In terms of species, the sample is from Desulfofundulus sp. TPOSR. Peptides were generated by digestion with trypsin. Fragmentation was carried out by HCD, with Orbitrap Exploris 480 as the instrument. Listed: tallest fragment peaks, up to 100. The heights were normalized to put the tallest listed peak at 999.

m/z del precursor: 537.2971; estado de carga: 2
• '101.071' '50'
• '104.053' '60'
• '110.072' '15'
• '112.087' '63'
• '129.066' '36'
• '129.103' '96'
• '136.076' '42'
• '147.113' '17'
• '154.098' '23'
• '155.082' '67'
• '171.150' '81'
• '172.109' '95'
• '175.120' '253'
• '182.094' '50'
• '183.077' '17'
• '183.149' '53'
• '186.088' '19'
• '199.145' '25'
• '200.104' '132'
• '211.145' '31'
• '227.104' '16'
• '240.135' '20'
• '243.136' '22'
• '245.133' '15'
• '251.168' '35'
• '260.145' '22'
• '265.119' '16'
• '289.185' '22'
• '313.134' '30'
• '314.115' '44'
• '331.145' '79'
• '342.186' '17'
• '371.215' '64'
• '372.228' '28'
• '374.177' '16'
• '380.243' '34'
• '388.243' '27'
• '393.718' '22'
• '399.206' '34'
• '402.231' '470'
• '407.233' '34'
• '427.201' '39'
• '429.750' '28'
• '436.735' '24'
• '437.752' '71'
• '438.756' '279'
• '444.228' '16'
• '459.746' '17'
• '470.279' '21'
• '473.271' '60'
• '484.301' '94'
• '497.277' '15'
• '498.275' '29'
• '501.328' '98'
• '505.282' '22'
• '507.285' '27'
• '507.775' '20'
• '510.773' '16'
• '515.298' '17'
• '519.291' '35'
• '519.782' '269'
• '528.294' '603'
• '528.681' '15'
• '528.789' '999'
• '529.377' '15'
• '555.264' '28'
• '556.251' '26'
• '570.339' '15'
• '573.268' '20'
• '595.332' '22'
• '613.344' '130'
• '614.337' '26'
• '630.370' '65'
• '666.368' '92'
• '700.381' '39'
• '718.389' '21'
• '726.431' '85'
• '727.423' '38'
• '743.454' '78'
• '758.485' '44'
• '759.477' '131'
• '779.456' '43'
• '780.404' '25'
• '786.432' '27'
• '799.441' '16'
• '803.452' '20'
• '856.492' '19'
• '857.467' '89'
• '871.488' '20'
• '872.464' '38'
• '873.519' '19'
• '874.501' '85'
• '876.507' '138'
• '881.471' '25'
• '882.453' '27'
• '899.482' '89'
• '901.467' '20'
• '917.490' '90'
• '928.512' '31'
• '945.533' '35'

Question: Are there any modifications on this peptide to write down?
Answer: No modification to report.

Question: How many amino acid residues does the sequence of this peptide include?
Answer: 9 residues in total.

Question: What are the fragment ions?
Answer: 101.071 a1, 104.053 immonium M, 112.087 immonium R-17, 172.109 a2, 175.120 y1, 182.094 b2-18, 183.077 b2-17, 200.104 b2, 243.136 internal LE, 245.133 internal ML, 251.168 y4^2, 313.134 b3-18, 314.115 b3-17, 331.145 b3, 371.215 y3-17, 372.228 y6^2, 374.177 internal MLE, 388.243 y3, 427.201 b4-17, 437.752 y7^2, 444.228 b4, 473.271 y8^2, 484.301 y4-17, 501.328 y4, 528.294 precursor-18^2, 528.789 precursor-17^2, 555.264 b5-18, 556.251 b5-17, 573.268 b5, 613.344 y5-17, 630.370 y5, 726.431 y6-17, 743.454 y6, 856.492 y7-18, 857.467 y7-17, 871.488 a8, 874.501 y7, 881.471 b8-18, 882.453 b8-17, 899.482 b8, 928.512 y8-17, 945.533 y8

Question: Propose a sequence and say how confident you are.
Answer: QAMLELGRR
Posterior probability: 90%
Likely interfering peptide: VVPIMKPYK/2 at m/z 537.82, with 147.113 y1, 199.145 b2, 407.233 y3, 666.368 y5, 779.456 y6, 876.507 y7